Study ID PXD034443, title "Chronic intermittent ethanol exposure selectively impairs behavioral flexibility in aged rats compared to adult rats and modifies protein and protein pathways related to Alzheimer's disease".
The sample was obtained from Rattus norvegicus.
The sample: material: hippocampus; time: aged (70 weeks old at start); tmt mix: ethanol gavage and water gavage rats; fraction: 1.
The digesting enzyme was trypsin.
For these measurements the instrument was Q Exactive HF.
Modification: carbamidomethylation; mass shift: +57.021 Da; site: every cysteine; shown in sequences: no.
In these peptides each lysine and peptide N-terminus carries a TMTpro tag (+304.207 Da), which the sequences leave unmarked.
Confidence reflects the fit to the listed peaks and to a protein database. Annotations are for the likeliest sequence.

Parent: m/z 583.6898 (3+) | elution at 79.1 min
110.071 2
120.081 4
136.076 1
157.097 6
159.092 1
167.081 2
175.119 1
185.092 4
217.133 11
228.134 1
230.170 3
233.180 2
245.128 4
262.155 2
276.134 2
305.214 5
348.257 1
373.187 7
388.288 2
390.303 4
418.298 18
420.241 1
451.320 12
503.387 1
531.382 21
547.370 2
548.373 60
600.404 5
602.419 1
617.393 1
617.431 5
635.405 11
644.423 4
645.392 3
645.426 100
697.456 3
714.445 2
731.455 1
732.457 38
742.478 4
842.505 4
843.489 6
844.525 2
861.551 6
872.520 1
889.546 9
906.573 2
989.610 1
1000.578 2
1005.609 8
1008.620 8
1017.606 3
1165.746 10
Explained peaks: [(451.320, "y1 +K"), (548.373, "y2 +P"), (635.405, "y3 +S"), (732.457, "y4 +P"), (418.298, "b1 +L"), (531.382, "b2 +L"), (645.426, "b3 +N"), (742.478, "b4 +P"), (889.546, "b5 +F"), (1017.606, "b6 +Q"), (617.393, "y3-H2O"), (714.445, "y4-H2O"), (842.505, "y5-H2O"), (843.489, "y5-NH3"), (872.520, "b5-NH3"), (1000.578, "b6-NH3"), (390.303, "a1"), (503.387, "a2"), (617.431, "a3"), (861.551, "a5"), (989.610, "a6"), (157.097, "PS-CO internal"), (167.081, "PS-H2O internal"), (185.092, "PS internal"), (217.133, "PF-CO internal"), (228.134, "LN internal"), (245.128, "PF internal"), (276.134, "FQ internal"), (373.187, "PFQ internal"), (120.081, "immonium F"), (305.214, "tag ion")]
Leading candidate: LLNPFQPSPK - 0.99
PTMs: only the fixed ones | Monoisotopic mass: 1748.0482 Da | Mass error: -0.4 ppm | Explained intensity: 84% | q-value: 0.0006